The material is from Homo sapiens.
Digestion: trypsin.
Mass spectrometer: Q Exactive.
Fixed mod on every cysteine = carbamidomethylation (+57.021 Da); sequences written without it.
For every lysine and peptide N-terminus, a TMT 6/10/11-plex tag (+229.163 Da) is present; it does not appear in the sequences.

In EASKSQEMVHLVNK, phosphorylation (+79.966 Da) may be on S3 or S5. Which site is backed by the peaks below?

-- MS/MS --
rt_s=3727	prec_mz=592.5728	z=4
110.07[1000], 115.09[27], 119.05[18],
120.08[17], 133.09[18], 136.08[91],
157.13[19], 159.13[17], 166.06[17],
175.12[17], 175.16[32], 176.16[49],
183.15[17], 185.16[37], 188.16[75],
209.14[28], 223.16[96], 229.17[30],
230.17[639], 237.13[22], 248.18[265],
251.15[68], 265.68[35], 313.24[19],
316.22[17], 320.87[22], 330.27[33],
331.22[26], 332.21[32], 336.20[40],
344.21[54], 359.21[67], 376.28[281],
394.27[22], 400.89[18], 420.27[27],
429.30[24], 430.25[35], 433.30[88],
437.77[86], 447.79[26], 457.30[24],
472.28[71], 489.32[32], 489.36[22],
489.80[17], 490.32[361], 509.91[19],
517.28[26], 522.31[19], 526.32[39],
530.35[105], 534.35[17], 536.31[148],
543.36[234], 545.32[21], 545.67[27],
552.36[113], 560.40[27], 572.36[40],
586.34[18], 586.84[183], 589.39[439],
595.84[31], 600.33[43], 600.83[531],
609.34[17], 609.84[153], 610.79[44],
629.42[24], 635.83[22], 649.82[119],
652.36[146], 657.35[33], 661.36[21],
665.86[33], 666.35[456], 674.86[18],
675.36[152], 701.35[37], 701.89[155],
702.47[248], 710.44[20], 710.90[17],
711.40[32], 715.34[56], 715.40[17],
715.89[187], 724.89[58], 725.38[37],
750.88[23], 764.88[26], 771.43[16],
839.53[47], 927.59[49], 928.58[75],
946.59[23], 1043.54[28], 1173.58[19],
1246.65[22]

Localization to S5 is in line with b4++ at 437.77 and b3 at 517.28; localization to S3 is not. The residue carrying it is S5: EASKS[Phospho]QEMVHLVNK.

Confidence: 98%
Fragment matches: 110.07 = Imm-H, 209.14 = VH-CO internal, 223.16 = HL-CO internal, 230.17 = intact tag, 237.13 = VH internal, 251.15 = HL internal, 331.22 = a1, 359.21 = b1, 376.28 = y1, 420.27 = y5++, 430.25 = b2, 437.77 = b4++, 472.28 = b5-H3PO4++, 490.32 = y2, 517.28 = b3, 536.31 = b6-H3PO4++, 572.36 = y3-NH3, 589.39 = y3, 600.83 = b7-H3PO4++, 649.82 = b7++, 666.35 = b8-H3PO4++, 702.47 = y4, 715.34 = b8++, 715.89 = b9-H3PO4++, 764.88 = b9++, 839.53 = y5